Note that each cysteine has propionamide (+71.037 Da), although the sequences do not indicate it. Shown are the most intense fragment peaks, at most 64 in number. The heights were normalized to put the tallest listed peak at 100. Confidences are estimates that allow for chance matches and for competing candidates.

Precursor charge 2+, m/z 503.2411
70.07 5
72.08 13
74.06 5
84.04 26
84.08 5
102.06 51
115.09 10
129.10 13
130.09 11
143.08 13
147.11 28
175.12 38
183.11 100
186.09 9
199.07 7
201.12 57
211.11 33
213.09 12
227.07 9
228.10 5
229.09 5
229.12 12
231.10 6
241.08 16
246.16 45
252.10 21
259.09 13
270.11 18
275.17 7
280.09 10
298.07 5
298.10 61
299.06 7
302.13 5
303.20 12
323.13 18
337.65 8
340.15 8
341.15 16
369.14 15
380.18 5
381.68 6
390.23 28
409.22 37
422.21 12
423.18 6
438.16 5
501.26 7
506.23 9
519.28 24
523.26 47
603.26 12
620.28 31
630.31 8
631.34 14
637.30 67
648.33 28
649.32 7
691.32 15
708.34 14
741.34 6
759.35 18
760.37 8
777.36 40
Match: EVEEESGVK
P(correct): 99%
Next best: none found
Molecular formula: C41H68N10O19; Intensity explained: 35%; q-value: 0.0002; Protein: NAD-capped RNA hydrolase NUDT12 (NUDT12, Q29RH3); Measured neutral mass: 1004.468 Da; Order not fixed by the main ion series: E1-V2, G7-V8
Ion assignments:
147.11,y1 +K
303.20,y3 +GV
390.23,y4 +S
519.28,y5 +E
648.33,y6 +E
777.36,y7 +E
229.12,b2 +EV
129.10,y1-H2O
130.09,y1-NH3
501.26,y5-H2O
630.31,y6-H2O
759.35,y7-H2O
380.18,y7-H2O 2+
211.11,b2-H2O
340.15,b3-H2O
102.06,a1
201.12,a2
72.08,imm(V)
84.04,imm(E-H2O)
84.08,imm(K-NH3)

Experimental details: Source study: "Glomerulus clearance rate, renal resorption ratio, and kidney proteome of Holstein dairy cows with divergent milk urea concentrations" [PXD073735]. The sample was obtained from Bos taurus. Conditions of this sample: strain: German Holstein; material: kidney cortex and medulla; medium: total mixed ration, 15% crude protein. For digestion, trypsin was used. The experiment used Q Exactive HF as its mass spectrometer.